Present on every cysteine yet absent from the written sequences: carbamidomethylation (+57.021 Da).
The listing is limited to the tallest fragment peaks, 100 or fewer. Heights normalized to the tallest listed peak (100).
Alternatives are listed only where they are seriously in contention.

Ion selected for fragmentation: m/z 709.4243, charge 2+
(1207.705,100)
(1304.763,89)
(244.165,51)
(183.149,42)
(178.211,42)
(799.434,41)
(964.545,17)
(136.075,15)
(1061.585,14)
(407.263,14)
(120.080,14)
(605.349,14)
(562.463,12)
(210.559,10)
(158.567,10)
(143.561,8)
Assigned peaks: 244.165 [y2 +PK], 799.434 [y8], 1207.705 [y12], 1304.763 [y13 +P], 407.263 [b4], 183.149 [a2]
Interpretation: LPPVLVGVLGNDPK (prob. 90%)
Modified residues: none
Molecular formula: C66H112N16O18
Calculated mass: 1416.8341 Da
Precursor mass error: -0.0 ppm
Intensity explained: 69%
Bonds covered: 5 of 13
Organism: Trichoplusia ni
Precursor neutral mass: 1416.834 Da

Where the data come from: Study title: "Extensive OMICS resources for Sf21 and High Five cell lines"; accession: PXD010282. The study covers Spodoptera frugiperda and Trichoplusia ni. The sample: strain: High Five; material: cells; extract: tryptic peptides, high pH reversed-phase prefractionated; method: MaxQuant Andromeda peak list, HCD FTMS. Proteins were proteolysed with trypsin. Multiply charged fragments may be listed at their singly charged m/z, since the data were charge-deconvoluted.